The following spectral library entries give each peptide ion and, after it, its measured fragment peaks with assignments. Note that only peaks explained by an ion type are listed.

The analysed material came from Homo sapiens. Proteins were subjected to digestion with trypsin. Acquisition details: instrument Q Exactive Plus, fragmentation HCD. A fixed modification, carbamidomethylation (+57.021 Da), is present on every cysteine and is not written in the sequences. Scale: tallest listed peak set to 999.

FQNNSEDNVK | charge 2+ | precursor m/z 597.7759
101.071(34) = Imm-Q
102.055(26) = Imm-E
120.081(999) = Imm-F
129.102(127) = y1-H2O
130.086(78) = y1-NH3
147.113(127) = y1
246.181(34) = y2
259.108(117) = b2-NH3
276.134(185) = b2
360.224(81) = y3
475.252(82) = y4
515.235(50) = y9-H2O(2+)
604.295(51) = y5
691.325(104) = y6
788.341(28) = y7-NH3
805.368(85) = y7
902.385(80) = y8-NH3
919.411(270) = y8
Confidence in the match: 0.99

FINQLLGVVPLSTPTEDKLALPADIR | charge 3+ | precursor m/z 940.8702
101.071(135) = Imm-Q
120.081(421) = Imm-F
175.119(247) = y1
183.149(114) = internal PL-CO
211.144(139) = internal PL
228.134(110) = internal IN
233.165(364) = a2
243.109(425) = internal NQ
261.160(240) = b2
270.181(191) = internal LGV
288.203(999) = y2
298.175(105) = internal PLS
356.193(354) = internal INQ
375.202(145) = b3
469.276(130) = internal INQL
503.261(265) = b4
571.324(524) = y5
599.317(100) = b5-NH3
616.345(204) = b5
684.406(154) = y6
719.897(120) = y13(2+)
755.439(180) = y7
813.937(101) = y15(2+)
919.004(808) = y17(2+)
968.546(178) = y18(2+)
996.617(116) = y9
1046.590(128) = y20(2+)
1438.790(402) = y13
1837.006(197) = y17
Confidence in the match: 0.99